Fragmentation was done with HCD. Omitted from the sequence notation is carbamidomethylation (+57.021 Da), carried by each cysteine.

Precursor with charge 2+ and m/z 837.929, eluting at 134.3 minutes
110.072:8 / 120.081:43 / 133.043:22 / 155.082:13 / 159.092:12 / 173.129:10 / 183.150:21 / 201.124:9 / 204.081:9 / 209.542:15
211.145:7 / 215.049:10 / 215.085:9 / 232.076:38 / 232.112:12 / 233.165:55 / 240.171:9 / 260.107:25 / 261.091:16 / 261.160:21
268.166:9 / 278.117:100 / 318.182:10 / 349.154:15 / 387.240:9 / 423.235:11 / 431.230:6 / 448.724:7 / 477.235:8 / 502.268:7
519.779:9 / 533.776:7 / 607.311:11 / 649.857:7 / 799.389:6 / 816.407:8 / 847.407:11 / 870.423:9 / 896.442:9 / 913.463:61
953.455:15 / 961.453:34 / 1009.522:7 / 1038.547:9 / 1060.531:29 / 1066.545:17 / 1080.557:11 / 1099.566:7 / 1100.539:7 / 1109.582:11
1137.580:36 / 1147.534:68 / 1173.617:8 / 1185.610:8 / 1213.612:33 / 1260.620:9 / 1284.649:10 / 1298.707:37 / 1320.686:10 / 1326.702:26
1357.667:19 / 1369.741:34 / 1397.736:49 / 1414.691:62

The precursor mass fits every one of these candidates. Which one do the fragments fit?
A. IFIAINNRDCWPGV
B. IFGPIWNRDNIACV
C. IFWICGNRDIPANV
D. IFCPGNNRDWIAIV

B

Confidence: near certain
Annotated peaks: {"Imm-F": 120.081, "Imm-C(cam)": 133.043, "internal-GP": 155.082, "Imm-W": 159.092, "internal-PI-28": 183.150, "internal-AC-28": 204.081, "internal-PI": 211.145, "internal-AC": 232.076, "a2": 233.165, "y2-18": 260.107, "b2": 261.160, "internal-GPI": 268.166, "y2": 278.117, "b3": 318.182, "y3": 349.154, "b10(2+)": 607.311, "y7": 847.407, "y8": 961.453, "b9": 1099.566, "y9": 1147.534, "b10": 1213.612, "y10": 1260.620, "a11": 1298.707, "b11": 1326.702, "y11": 1357.667, "a12": 1369.741, "b12": 1397.736, "y12": 1414.691}